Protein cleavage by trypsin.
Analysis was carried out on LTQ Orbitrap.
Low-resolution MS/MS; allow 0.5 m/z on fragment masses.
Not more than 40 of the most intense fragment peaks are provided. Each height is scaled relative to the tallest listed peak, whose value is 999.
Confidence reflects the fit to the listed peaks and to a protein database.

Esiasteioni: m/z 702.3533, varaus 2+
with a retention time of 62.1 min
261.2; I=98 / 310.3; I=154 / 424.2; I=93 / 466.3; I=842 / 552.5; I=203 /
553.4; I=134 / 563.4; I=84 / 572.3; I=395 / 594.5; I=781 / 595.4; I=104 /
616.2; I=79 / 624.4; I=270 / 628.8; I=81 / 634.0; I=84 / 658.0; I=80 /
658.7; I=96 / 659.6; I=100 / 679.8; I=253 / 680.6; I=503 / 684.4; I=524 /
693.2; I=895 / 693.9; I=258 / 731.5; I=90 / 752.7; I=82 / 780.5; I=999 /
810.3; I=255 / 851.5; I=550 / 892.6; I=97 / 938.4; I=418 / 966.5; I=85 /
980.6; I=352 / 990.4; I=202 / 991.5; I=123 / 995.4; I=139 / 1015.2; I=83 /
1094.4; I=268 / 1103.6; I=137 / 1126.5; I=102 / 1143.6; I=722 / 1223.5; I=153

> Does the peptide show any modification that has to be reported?
Yes (a heavy SILAC label on R11).

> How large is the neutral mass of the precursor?
The expression (m/z − 1.00728) × 2 evaluates to 1402.692 Da.

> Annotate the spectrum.
y(2) (310.3) | y(4) (466.3) | y(5) (594.5) | y(6) (780.5) | y(7) (851.5) | y(8) (980.6) | y(9) (1143.6) | y(9)++ (572.3) | y(10)++ (628.8) | b(2) (261.2) | b(3) (424.2) | b(5) (624.4) | b(6) (810.3) | b(7) (938.4) | b(8) (995.4) | b(9) (1094.4) | b(10) (1223.5) | y(9)-NH3 (1126.5) | y(9)-H2O++ (563.4) | parent-H2O++ (693.2) | y(5) isotope (595.4)

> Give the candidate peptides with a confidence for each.
  FIYEAWQGVER(+6) (0.99)

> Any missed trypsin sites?
There are none.